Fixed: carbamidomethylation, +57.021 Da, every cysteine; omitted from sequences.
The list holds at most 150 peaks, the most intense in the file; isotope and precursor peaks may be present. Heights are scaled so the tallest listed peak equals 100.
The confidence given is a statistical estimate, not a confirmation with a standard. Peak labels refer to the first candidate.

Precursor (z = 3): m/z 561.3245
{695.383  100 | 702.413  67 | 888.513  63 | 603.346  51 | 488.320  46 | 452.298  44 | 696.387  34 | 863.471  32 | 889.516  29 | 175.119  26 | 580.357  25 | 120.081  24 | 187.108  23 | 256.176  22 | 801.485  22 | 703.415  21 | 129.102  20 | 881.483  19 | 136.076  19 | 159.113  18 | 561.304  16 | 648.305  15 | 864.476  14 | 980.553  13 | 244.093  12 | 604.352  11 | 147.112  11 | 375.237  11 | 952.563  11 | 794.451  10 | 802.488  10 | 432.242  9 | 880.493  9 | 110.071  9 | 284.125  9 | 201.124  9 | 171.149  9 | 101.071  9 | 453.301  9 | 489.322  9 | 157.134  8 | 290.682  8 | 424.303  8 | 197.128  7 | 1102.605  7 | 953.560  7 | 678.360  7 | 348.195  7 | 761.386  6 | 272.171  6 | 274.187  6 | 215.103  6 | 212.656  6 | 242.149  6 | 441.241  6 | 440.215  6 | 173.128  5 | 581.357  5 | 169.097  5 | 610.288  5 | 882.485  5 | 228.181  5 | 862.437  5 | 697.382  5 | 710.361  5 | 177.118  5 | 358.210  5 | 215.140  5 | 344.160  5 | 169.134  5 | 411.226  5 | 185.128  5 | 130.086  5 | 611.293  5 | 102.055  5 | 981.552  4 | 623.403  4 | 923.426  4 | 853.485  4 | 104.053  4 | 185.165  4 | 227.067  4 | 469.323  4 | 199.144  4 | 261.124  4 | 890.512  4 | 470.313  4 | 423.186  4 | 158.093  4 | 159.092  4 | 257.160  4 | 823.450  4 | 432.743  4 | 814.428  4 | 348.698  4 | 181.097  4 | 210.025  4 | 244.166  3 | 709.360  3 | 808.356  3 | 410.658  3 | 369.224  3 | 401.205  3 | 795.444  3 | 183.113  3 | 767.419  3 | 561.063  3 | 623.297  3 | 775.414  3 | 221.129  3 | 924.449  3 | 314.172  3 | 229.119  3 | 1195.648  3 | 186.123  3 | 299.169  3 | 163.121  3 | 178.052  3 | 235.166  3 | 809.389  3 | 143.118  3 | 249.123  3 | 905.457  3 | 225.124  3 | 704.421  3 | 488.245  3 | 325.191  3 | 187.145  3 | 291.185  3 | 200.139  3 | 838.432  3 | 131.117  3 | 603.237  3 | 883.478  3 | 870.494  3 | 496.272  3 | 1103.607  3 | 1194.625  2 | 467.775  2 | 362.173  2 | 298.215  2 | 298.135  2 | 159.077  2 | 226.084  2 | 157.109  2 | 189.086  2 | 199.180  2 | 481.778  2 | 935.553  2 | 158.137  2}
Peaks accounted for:
immonium Q 101.071
b2-NH3 2+ 120.081
y1-H2O 157.109
y1-NH3 158.093
VS-CO internal 159.113
VS-H2O internal 169.097
VP-CO internal 169.134
VV-CO internal 171.149
TV-CO internal 173.128
y1 175.119
b3 2+ 177.118
TV-H2O internal 183.113
VS internal 187.108
LT-CO internal 187.145
VP internal 197.128
VV internal 199.144
TV internal 201.124
DV internal 215.103
LT internal 215.140
a2 228.181
DL internal 229.119
QD internal 244.093
b2 256.176
y2-NH3 257.160
y2 274.187
b5 2+ 290.682
b5 2+ 13C 291.185
VVD internal 314.172
b6 2+ 348.195
b6 2+ 13C 348.698
y3-NH3 358.210
y3 375.237
DVSV internal 401.205
a4 424.303
b8-H2O 2+ 432.242
b8-H2O 2+ 13C 432.743
PVQD internal 440.215
b8 2+ 441.241
b4 452.298
b4 13C 453.301
y4-H2O 470.313
b9-H2O 2+ 481.778
y4 488.320
y4 13C 489.322
b5 580.357
b5 13C 581.357
y5 603.346
y5 13C 604.352
b6-NH3 678.360
b6 695.383
b6 13C 696.387
y6 702.413
y6 13C 703.415
y6 13C2 704.421
b7 794.451
y7 801.485
y7 13C 802.488
a8 853.485
b8-H2O 863.471
b8-H2O 13C 864.476
b8 881.483
b8 13C 882.485
y8 888.513
y8 13C 889.516
y8 13C2 890.512
a9 952.563
a9 13C 953.560
b9 980.553
b9 13C 981.552
y10 1102.605
y10 13C 1103.607
Potential peptides:
- RVPVQDVSVVDLTVR - 0.99
Modifications: none; Calculated mass: 1680.9523 Da; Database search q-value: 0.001; Measured neutral mass: 1680.952 Da; Residues the ladder does not order: R1-V2

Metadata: The analysed material came from Dreissena rostriformis bugensis. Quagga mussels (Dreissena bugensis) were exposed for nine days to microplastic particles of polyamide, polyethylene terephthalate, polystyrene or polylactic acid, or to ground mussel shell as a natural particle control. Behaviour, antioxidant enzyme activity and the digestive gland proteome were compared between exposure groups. Digestive gland lysed in urea/thiourea/CHAPS buffer, sonicated, reduced, alkylated and trypsin-digested in solution; nano-LC on PepMap C18 (50 cm) with 170 min gradient; Q Exactive HF-X data-dependent acquisition, top 15. Recorded for this sample: material: digestive gland. Proteins were cut into peptides with trypsin. Mass spectrometer: Q Exactive HF-X.